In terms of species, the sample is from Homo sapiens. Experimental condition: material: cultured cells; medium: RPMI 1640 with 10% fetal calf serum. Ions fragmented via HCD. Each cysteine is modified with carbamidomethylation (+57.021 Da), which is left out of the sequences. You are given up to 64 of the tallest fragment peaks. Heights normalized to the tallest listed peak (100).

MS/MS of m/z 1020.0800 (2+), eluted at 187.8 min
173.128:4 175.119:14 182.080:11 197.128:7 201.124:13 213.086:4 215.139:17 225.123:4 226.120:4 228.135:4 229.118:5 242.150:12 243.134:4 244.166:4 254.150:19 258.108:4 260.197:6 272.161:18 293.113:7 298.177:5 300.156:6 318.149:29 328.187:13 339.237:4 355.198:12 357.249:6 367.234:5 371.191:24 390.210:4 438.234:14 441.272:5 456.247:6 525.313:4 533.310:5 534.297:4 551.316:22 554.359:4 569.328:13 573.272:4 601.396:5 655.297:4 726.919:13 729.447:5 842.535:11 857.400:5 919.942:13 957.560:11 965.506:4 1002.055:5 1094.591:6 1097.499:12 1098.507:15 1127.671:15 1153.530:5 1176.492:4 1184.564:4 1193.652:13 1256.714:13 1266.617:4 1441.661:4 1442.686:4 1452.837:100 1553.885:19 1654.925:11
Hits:
#1 LGTLTTPVEGLDIQLEVLK [99%]
Modifications: none; Theoretical neutral mass: 2038.1562 Da; Error: -5.3 ppm; Explained intensity: 56%; Bonds covered: 11 of 18; Source protein: Apoptosis inhibitor 5 (API5, Q9BZZ5); Location: 270-288; Protein's organism: Homo sapiens; Order taken from the database: L1-T3, P7-V8, G10-L11, L15-V17, L18-K19
Annotated peaks:
- 197.128: internal-PV
- 201.124: internal-VE-CO
- 215.139: internal-TL
- 225.123: internal-LE-H2O
- 229.118: internal-VE
- 242.150: internal-IQ
- 243.134: internal-LE
- 244.166: a3
- 254.150: b3-H2O
- 260.197: y2
- 272.161: b3
- 298.177: internal-TPV
- 300.156: internal-TTP
- 367.234: b4-H2O
- 371.191: internal-QLE
- 569.328: b6-H2O
- 601.396: y5
- 726.919: y13(2+)
- 729.447: y6
- 842.535: y7
- 957.560: y8
- 1127.671: y10
- 1256.714: y11
- 1452.837: y13
- 1553.885: y14
- 1654.925: y15